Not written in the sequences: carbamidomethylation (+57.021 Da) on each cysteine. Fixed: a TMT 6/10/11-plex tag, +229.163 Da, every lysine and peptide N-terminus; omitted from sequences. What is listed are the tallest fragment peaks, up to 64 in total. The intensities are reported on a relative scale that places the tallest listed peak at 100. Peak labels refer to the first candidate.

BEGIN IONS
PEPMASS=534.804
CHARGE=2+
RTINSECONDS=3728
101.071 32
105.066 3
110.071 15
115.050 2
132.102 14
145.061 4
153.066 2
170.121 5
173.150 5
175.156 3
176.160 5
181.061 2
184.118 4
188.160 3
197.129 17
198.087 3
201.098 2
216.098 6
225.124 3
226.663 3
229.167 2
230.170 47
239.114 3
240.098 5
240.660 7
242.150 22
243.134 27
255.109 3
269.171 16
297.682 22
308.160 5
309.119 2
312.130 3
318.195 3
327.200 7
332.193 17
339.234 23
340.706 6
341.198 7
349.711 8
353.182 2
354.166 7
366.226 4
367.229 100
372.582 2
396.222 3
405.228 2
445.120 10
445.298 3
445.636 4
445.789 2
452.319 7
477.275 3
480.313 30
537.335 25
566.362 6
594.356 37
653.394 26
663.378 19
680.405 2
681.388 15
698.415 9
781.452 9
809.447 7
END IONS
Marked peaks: 132.10 -> y1 +L, 367.23 -> b1 +H, 480.31 -> b2 +L, 537.34 -> b3 +G, 594.36 -> b4 +G, 297.68 -> b4^2, 681.39 -> b5 +S, 341.20 -> b5^2, 809.45 -> b6 +Q, 405.23 -> b6^2, 242.15 -> y2-H2O, 243.13 -> y2-NH3, 663.38 -> b5-H2O, 332.19 -> b5-H2O^2, 396.22 -> b6-H2O^2, 339.23 -> a1, 452.32 -> a2, 566.36 -> a4, 653.39 -> a5, 781.45 -> a6, 115.05 -> int GG, 145.06 -> int GS, 198.09 -> int SQ-H2O, 216.10 -> int SQ, 101.07 -> Q immonium, 110.07 -> H immonium, 230.17 -> cleaved tag
Likeliest peptide: HLGGSQQL
Estimated probability: 0.99
Modified residues: only the fixed ones
Elemental formula: C43[13C]4H78N13[15N]O14
Intensity explained: 75%
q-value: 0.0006
Order not fixed by the main ion series: none

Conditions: The sample was prepared from Homo sapiens. Protease used: trypsin. Precursors were fragmented using HCD; instrument: LTQ Orbitrap Velos.